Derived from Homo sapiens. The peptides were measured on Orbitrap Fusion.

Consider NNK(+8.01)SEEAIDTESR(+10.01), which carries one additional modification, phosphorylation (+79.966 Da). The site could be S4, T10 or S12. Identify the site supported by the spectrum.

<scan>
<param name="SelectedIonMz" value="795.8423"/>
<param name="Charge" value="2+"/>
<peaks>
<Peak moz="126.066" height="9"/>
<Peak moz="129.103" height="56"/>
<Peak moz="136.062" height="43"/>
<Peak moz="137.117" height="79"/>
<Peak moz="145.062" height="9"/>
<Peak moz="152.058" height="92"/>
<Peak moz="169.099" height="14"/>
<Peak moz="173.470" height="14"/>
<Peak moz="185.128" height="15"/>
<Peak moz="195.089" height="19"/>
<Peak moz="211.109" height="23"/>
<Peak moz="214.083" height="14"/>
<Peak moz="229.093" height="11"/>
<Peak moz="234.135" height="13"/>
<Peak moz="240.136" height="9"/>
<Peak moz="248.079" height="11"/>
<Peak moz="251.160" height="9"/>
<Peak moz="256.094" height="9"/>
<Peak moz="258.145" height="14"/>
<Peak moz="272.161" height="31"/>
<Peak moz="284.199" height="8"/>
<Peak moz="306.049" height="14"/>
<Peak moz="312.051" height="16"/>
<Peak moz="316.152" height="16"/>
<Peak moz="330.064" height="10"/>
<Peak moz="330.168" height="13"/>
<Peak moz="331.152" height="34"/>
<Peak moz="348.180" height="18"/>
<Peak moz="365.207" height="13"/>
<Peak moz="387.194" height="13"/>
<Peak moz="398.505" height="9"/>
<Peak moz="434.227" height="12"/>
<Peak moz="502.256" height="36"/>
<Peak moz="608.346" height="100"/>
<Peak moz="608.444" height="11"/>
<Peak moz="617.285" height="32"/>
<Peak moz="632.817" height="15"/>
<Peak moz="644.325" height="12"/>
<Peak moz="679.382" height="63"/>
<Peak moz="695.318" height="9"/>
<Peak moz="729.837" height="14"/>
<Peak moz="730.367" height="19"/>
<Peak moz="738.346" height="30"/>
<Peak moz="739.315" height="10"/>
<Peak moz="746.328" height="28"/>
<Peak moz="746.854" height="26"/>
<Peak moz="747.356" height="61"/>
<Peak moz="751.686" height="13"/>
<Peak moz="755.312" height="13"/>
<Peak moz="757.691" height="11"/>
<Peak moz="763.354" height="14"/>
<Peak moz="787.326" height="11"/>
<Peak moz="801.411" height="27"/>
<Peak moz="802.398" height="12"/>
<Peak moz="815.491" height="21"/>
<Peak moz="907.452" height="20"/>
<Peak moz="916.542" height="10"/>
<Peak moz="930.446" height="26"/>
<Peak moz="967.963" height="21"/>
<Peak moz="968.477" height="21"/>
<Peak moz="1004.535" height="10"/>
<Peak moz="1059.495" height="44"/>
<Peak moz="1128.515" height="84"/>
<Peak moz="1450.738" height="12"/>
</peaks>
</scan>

The modified residue is S4: NNK(+8.01)S(+79.97)EEAIDTESR(+10.01). S4 fits y(4) at 502.256, y(5) at 617.285 and y(9) at 1059.495; the alternative, T10, fails to. The modification must be on S4, not on S12, to fit y(4) at 502.256, y(5) at 617.285 and y(9) at 1059.495.

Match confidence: 0.99
Identified fragments:
185.128: y(1)
229.093: b(2)
272.161: y(2)
330.168: int IDT
348.180: b(3)-NH3
365.207: b(3)
434.227: b(4)-H3PO4
502.256: y(4)
617.285: y(5)
632.817: y(11)-H3PO4²⁺
729.837: y(12)-H2O²⁺
730.367: y(6)
746.854: parent-H3PO4²⁺
763.354: b(7)-H3PO4
787.326: parent-NH3²⁺
801.411: y(7)
930.446: y(8)
1059.495: y(9)
1128.515: y(10)-H3PO4